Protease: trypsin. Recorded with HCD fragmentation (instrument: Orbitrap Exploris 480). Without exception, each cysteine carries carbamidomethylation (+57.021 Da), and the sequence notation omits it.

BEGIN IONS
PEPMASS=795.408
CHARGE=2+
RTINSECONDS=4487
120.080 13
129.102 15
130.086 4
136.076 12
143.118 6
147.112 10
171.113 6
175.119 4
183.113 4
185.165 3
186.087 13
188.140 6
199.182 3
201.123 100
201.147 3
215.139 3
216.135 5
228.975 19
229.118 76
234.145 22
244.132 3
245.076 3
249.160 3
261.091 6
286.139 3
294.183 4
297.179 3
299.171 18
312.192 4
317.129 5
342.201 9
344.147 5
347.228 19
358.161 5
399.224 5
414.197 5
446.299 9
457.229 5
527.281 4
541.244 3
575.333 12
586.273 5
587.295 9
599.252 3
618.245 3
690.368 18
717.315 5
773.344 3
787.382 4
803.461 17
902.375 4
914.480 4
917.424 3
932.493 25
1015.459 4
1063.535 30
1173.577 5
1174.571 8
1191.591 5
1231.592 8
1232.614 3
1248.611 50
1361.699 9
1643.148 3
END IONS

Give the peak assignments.
* 147.112 = y1 +K
* 234.145 = y2 +S
* 347.228 = y3 +L
* 446.299 = y4 +V
* 575.333 = y5 +E
* 690.368 = y6 +D
* 932.493 = y8 +EL
* 1063.535 = y9 +M
* 1191.591 = y10 +Q
* 1248.611 = y11 +G
* 1361.699 = y12 +I
* 229.118 = b2 +DI
* 342.201 = b3 +I
* 399.224 = b4 +G
* 527.281 = b5 +Q
* 129.102 = y1-H2O
* 130.086 = y1-NH3
* 216.135 = y2-H2O
* 914.480 = y8-H2O
* 1173.577 = y10-H2O
* 1174.571 = y10-NH3
* 587.295 = y10-H2O^2
* 1231.592 = y11-NH3
* 201.123 = a2
* 143.118 = int(IG-CO)
* 171.113 = int(IG)
* 186.087 = int(GQ)
* 245.076 = int(DE)
* 261.091 = int(ME)
* 299.171 = int(IGQ)
* 317.129 = int(GQM)
* 344.147 = int(DEV)
* 358.161 = int(ELD)
* 457.229 = int(LDEV)

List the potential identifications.
1. DIIGQMELDEVLSK: 0.99

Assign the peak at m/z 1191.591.
The peak at m/z 1191.591 belongs to y10, i.e. the last 10 residues (QMELDEVLSK), charge 1+.

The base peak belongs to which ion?
The identity of the m/z 201.123 peak is a2: the first 2 residues (DI), charge 1+, minus CO.